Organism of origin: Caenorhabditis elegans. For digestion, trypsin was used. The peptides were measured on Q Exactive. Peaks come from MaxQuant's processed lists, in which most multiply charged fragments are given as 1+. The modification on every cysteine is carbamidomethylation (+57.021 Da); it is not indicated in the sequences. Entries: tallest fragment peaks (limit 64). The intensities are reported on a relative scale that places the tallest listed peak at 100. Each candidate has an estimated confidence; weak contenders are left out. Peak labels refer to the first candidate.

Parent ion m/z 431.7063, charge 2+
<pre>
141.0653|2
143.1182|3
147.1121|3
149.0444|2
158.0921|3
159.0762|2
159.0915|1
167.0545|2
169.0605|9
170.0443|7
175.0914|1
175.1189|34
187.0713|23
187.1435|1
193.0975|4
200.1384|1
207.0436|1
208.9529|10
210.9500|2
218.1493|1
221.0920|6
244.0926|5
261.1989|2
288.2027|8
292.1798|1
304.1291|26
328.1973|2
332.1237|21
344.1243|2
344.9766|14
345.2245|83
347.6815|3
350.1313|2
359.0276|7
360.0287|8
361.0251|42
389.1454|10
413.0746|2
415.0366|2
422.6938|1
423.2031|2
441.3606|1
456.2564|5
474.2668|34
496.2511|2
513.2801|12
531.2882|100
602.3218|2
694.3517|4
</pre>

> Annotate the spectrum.
* 175.1189 = y1 +R
* 288.2027 = y2 +I
* 345.2245 = y3 +G
* 474.2668 = y4 +E
* 531.2882 = y5 +G
* 694.3517 = y6 +Y
* 347.6815 = y6 2+
* 169.0605 = b2 +[Gln->pyro-Glu]-QG
* 332.1237 = b3 +Y
* 389.1454 = b4 +G
* 158.0921 = y1-NH3
* 328.1973 = y3-NH3
* 456.2564 = y4-H2O
* 513.2801 = y5-H2O
* 141.0653 = a2
* 304.1291 = a3
* 159.0762 = int(GE-CO)
* 187.0713 = int(GE)
* 193.0975 = int(GY-CO)
* 221.0920 = int(GY)
* 244.0926 = int(GEG)

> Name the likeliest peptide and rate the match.
[Gln->pyro-Glu]-QGYGEGIR (very strong, 99%)

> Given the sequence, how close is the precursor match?
Calc. m/z 431.7063, error 0.0 ppm.

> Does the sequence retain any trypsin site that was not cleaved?
No site was missed.